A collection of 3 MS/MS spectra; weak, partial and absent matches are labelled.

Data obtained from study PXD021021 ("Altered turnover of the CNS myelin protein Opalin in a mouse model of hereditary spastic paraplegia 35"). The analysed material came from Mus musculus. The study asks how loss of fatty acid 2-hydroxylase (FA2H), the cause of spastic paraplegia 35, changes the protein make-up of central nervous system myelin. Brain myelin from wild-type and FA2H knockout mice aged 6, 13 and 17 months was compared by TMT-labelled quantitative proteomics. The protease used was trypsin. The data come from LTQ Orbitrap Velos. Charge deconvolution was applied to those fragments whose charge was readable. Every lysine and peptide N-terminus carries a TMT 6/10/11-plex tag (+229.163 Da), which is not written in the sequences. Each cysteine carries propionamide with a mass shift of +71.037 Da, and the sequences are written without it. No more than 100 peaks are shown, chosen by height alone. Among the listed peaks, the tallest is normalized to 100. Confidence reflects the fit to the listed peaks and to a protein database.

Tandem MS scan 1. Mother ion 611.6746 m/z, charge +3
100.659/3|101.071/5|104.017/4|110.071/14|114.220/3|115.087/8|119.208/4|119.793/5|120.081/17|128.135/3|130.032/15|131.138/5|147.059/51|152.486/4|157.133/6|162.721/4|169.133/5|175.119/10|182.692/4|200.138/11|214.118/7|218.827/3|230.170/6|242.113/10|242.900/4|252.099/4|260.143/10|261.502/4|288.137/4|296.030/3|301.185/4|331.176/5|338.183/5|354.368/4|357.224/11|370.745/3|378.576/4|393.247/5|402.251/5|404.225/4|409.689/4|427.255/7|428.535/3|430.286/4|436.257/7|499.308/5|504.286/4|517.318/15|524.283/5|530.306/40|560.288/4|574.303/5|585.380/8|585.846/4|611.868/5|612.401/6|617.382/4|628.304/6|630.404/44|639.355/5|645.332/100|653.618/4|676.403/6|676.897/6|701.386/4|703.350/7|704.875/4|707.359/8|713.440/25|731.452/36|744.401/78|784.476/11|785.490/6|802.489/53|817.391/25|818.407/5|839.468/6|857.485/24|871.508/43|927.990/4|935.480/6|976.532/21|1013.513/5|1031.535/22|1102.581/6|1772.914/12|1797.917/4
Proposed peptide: VTSLTACLVN[Deamidated]QNLR
P(correct): 0.98
Elemental formula: C75[13C]4H138N21[15N]O25S | Calculated monoisotopic mass: 1832.0029 Da | Precursor neutral mass: 1832.002 Da
Fragment ions:
175.119,y1
530.306,y4
645.332,y5
744.401,y6
857.485,y7
1031.535,y8
430.286,b2
517.318,b3
630.404,b4
731.452,b5
802.489,b6
976.532,b7
628.304,y5-NH3
499.308,b3-H2O
713.440,b5-H2O
784.476,b6-H2O
260.143,CL-CO internal
288.137,CL internal
101.071,Q immonium
230.170,whole tag
128.135,tag reporter
131.138,tag reporter

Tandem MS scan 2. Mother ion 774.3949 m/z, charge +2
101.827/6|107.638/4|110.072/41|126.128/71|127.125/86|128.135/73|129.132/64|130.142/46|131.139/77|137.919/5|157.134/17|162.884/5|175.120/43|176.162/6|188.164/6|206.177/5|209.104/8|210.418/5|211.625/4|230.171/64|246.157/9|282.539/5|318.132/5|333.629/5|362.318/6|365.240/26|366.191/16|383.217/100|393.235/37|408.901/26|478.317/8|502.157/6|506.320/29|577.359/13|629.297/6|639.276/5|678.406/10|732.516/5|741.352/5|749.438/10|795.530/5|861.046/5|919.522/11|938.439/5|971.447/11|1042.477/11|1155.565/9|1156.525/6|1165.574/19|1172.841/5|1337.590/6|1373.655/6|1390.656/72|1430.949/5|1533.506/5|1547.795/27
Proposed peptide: YLATAS[Dehydrated]TMDHAR
P(correct): 0.40
Next best: YLATAST[Dehydrated]MDHAR [0.40]; YLATASTMD[Dehydrated]HAR [0.10]
Positional isomers that this scan does not fully resolve.
Precursor neutral mass: 1546.775 Da
Fragment ions, assuming the first:
175.120,y1
246.157,y2
383.217,y3
971.447,y9
1042.477,y10
1155.565,y11
393.235,b1
506.320,b2
577.359,b3
678.406,b4
749.438,b5
919.522,b7
1165.574,b9
366.191,y3-NH3
365.240,a1
1547.795,precursor
209.104,HA internal
110.072,H immonium
230.171,whole tag
126.128,tag reporter
127.125,tag reporter
128.135,tag reporter
129.132,tag reporter
130.142,tag reporter
131.139,tag reporter

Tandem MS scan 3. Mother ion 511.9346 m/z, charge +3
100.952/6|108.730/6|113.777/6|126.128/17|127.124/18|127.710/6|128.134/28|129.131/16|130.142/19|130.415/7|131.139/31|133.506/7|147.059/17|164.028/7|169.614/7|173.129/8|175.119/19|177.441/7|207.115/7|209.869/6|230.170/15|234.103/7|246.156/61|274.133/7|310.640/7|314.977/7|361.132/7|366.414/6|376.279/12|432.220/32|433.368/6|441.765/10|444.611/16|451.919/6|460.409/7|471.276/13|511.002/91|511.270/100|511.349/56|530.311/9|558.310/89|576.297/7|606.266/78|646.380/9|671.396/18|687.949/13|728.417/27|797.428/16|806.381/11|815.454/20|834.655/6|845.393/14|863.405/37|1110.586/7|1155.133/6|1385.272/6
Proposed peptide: TS[Dehydrated]ASIGSLCADAR
P(correct): 0.40
Next best: T[Dehydrated]SASIGSLCADAR [0.40]; TSAS[Dehydrated]IGSLCADAR [0.05]
Positional isomers that this scan does not fully resolve.
Precursor neutral mass: 1532.782 Da
Fragment ions, assuming the first:
175.119,y1
246.156,y2
432.220,y4
606.266,y5
806.381,y7
863.405,y8
471.276,b3
558.310,b4
671.396,b5
728.417,b6
815.454,b7
845.393,y8-H2O
797.428,b7-H2O
530.311,a4
230.170,whole tag
126.128,tag reporter
127.124,tag reporter
128.134,tag reporter
129.131,tag reporter
130.142,tag reporter
131.139,tag reporter